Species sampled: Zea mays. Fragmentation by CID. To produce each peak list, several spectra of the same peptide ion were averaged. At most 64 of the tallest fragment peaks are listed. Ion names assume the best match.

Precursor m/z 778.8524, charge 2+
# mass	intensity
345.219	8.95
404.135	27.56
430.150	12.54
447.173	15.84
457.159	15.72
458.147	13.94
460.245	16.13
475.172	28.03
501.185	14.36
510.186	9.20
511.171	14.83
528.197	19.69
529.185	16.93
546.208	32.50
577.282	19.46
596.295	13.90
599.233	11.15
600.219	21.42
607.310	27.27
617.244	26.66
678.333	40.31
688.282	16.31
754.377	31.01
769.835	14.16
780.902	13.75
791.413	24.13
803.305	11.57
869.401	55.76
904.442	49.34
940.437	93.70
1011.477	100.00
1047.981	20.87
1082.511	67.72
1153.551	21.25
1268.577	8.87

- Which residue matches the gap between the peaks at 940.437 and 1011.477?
  The spacing of 71.040 matches alanine (A), whose residue mass is 71.037.

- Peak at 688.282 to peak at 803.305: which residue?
  The spacing comes out at 115.023. That corresponds to aspartate (D), residue mass 115.027.

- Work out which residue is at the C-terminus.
  The residue is arginine (R).

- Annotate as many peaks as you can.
  345.219 = y3, 404.135 = b4, 447.173 = a5, 457.159 = b5-H2O, 458.147 = b5-NH3, 460.245 = y4, 475.172 = b5, 528.197 = b6-H2O, 529.185 = b6-NH3, 546.208 = b6, 577.282 = y11++, 599.233 = b7-H2O, 600.219 = b7-NH3, 607.310 = y5, 617.244 = b7, 688.282 = b8, 754.377 = y6, 769.835 = precursor-H2O++, 803.305 = b9, 869.401 = y7, 940.437 = y8, 1011.477 = y9, 1082.511 = y10, 1153.551 = y11, 1268.577 = y12

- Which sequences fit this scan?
  SSNDAAAADFFDLGR (prob. 0.99)

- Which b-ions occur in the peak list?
  b4, b5, b6, b7, b8 and b9.

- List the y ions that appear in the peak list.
  y3, y4, y5, y6, y7, y8, y9, y10, y11 and y12.

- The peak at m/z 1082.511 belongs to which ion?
  The peak at m/z 1082.511 is assigned to y10, which represents the last 10 residues (AAADFFDLGR), charge 1+.